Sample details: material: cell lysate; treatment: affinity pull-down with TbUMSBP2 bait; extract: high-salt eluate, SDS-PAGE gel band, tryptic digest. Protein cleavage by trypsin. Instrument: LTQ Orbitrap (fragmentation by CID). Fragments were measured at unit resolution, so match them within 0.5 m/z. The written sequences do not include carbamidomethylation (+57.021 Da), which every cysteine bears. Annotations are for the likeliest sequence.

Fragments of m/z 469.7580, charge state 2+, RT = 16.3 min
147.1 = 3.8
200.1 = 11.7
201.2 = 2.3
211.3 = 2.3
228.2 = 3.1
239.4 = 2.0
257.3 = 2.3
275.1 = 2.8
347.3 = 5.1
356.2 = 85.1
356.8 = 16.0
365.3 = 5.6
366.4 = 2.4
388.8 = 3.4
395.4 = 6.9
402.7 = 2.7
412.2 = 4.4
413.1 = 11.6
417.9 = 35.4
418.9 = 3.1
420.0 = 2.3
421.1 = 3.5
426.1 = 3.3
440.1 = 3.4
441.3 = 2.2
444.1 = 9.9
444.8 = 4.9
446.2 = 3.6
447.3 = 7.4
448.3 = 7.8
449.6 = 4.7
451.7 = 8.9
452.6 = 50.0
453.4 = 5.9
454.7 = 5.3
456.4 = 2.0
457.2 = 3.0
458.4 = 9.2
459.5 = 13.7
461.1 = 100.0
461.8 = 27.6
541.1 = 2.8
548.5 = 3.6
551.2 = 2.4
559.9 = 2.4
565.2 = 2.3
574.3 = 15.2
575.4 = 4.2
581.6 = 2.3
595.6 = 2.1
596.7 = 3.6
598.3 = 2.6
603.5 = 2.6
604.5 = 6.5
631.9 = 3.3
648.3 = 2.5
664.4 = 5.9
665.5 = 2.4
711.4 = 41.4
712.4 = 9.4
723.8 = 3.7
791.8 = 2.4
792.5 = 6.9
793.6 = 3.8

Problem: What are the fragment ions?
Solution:
mz,ion
147.1,y1
275.1,y2
459.5,y4
574.3,y5
711.4,y6
356.2,y6^2
413.1,y7^2
228.2,b2
365.3,b3
551.2,b5
664.4,b6
792.5,b7
257.3,y2-H2O
211.3,b2-NH3
200.1,a2
461.1,precursor-H2O^2
575.4,y5 13C
665.5,b6 13C
712.4,y6 13C
793.6,b7 13C

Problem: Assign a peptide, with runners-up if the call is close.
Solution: NLHDAIQK [99%]

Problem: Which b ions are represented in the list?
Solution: b2, b3, b5, b6 and b7.

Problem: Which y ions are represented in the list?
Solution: y1, y2, y4, y5, y6 and y7.